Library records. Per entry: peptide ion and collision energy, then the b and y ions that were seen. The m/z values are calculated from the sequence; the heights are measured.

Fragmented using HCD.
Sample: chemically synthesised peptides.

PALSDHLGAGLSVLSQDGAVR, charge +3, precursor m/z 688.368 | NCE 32
169.097 82 b2
175.119 100 y1
282.181 25 b3
402.246 31 y4
431.725 11 b9²⁺
460.235 28 b10²⁺
516.278 15 y10²⁺
516.777 14 b11²⁺
517.273 34 y5
560.293 37 b12²⁺
645.331 44 y6
666.370 16 b14²⁺
732.363 96 y7
734.383 18 b7
773.915 14 b16²⁺
831.428 17 b17²⁺
845.448 90 y8
862.442 16 b9
948.003 39 y19²⁺
983.521 34 y20²⁺
1031.548 29 y10
1032.547 29 b11
1201.654 20 y12
1218.648 17 b13

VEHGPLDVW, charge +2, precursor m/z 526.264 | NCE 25
205.097 71 y1
229.118 1 b2
304.166 10 y2
366.177 4 b3
374.685 8 b7²⁺
419.193 1 y3
423.199 3 b4
424.219 6 b8²⁺
520.251 3 b5
532.277 1 y4
629.329 1 y5
633.336 7 b6
748.362 49 b7
847.431 100 b8

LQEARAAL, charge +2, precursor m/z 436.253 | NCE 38
132.102 12 y1
203.139 3 y2
242.150 11 b2
274.176 1 y3
299.669 1 b5²⁺
370.706 20 b7²⁺
430.277 5 y4
501.314 47 y5
598.331 3 b5
630.357 100 y6
669.368 1 b6
740.405 6 b7
758.416 39 y7

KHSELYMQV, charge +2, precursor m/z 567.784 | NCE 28
118.086 14 y1
246.145 34 y2
266.161 16 b2
353.193 5 b3
377.185 14 y3
379.695 20 b6²⁺
445.215 26 b7²⁺
482.236 7 b4
509.245 34 b8²⁺
540.249 2 y4
595.320 26 b5
653.333 1 y5
758.383 88 b6
869.407 6 y7
889.424 100 b7
1006.466 2 y8
1017.482 25 b8

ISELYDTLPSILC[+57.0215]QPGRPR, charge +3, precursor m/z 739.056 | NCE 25
175.119 5 y1
201.123 20 b2
272.172 6 y2
330.166 34 b3
443.250 9 b4
492.264 2 y8²⁺
606.313 4 b5
640.848 58 y11²⁺
697.390 13 y12²⁺
747.914 44 y13²⁺
805.428 87 y14²⁺
822.388 3 b7
886.959 100 y15²⁺
943.501 39 y16²⁺
1008.023 25 y17²⁺
1051.539 34 y18²⁺

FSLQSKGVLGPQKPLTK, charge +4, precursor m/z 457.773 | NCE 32
147.113 48 y1
229.652 3 y4²⁺
235.108 24 b2
248.160 30 y2
293.700 4 y5²⁺
361.245 5 y3
406.255 49 y7²⁺
424.237 6 b8²⁺
434.766 57 y8²⁺
451.614 3 y13³⁺
458.297 90 y4
476.250 4 b4
491.308 24 y9²⁺
494.300 21 y14³⁺
531.994 57 y15³⁺
561.005 100 y16³⁺
569.353 24 y11²⁺
586.392 16 y5
633.401 19 y12²⁺
676.917 61 y13²⁺
714.451 14 y6
740.946 49 y14²⁺
748.399 5 b7
811.504 27 y7
847.467 5 b8
868.525 38 y8
981.609 14 y9
1017.573 4 b10
1137.699 5 y11

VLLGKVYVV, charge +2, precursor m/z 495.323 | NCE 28
118.086 10 y1
213.160 61 b2
217.155 9 y2
326.244 5 b3
664.403 40 y6
773.492 22 b7
777.487 100 y7
872.560 10 b8
890.571 11 y8

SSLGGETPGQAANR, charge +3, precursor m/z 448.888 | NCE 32
175.071 54 b2
175.119 20 y1
216.122 1 y4²⁺
280.151 2 y5²⁺
288.155 1 b3
289.162 15 y2
345.177 1 b4
357.188 20 y7²⁺
360.199 45 y3
431.236 84 y4
500.744 5 y10²⁺
559.295 35 y5
616.316 100 y6
713.369 21 y7

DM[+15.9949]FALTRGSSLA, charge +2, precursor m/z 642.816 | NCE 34
203.139 11 y2
263.070 100 b2
290.171 1 y3
410.138 35 b3
426.208 1 b7²⁺
434.225 1 y5
438.251 1 y9²⁺
454.718 2 b8²⁺
481.175 10 b4
498.234 1 b9²⁺
585.303 1 y11²⁺
590.326 9 y6
594.259 1 b5
691.373 32 y7
804.457 51 y8
851.408 2 b7
875.495 53 y9
908.429 1 b8
995.461 3 b9
1022.563 68 y10
1082.494 11 b10

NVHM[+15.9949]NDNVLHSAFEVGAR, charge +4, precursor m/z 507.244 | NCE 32
152.092 1 y3²⁺
175.119 20 y1
201.627 6 y4²⁺
214.119 4 b2
246.156 6 y2
303.178 100 y3
351.178 7 b3
364.145 3 b6²⁺
402.246 53 y4
421.167 2 b7²⁺
426.528 1 b11³⁺
470.701 2 b8²⁺
487.246 10 y9²⁺
498.213 3 b4
531.289 15 y5
543.788 4 y10²⁺
593.322 2 y11²⁺
595.772 8 b10²⁺
604.953 3 y16³⁺
612.256 2 b5
637.976 1 y17³⁺
639.288 11 b11²⁺
650.344 3 y12²⁺
674.807 17 b12²⁺
678.357 6 y6
727.283 5 b6
748.341 8 b13²⁺
749.394 6 y7
812.862 8 b14²⁺
836.426 14 y8
841.326 4 b7
940.394 3 b8
956.460 1 y17²⁺
973.485 5 y9
1053.478 5 b9
1086.569 1 y10

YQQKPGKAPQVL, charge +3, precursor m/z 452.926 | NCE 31
132.102 93 y1
231.170 36 y2
274.645 2 b4²⁺
292.129 100 b2
359.229 1 y3
405.248 4 y8²⁺
415.730 2 b7²⁺
420.188 24 b3
451.248 9 b8²⁺
456.282 13 y4
469.295 3 y9²⁺
499.775 5 b9²⁺
527.319 3 y5
548.283 5 b4
563.804 38 b10²⁺
597.354 3 y11²⁺
613.338 7 b11²⁺
655.414 1 y6
712.435 3 y7
809.488 36 y8
830.452 4 b7
901.489 11 b8
937.583 3 y9
1126.600 1 b10

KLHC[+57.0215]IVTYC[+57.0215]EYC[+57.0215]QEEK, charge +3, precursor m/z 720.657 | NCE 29
147.113 15 y1
242.186 5 b2
270.142 2 b4²⁺
276.155 11 y2
326.684 12 b5²⁺
347.147 2 y5²⁺
376.218 32 b6²⁺
379.245 14 b3
405.198 11 y3
426.742 43 b7²⁺
428.679 10 y6²⁺
508.273 33 b8²⁺
533.257 20 y4
539.276 13 b4
573.216 28 y8²⁺
588.289 18 b9²⁺
652.360 32 b5
652.810 17 b10²⁺
654.747 15 y9²⁺
693.287 63 y5
751.428 43 b6
754.805 2 y11²⁺
852.476 37 b7
856.351 100 y6
878.386 2 b13²⁺
942.908 2 b14²⁺
959.892 3 y14²⁺
985.393 85 y7
1015.539 35 b8
1145.424 87 y8
1175.570 6 b9
1304.613 9 b10
1308.487 28 y9
1409.535 19 y10
1508.603 2 y11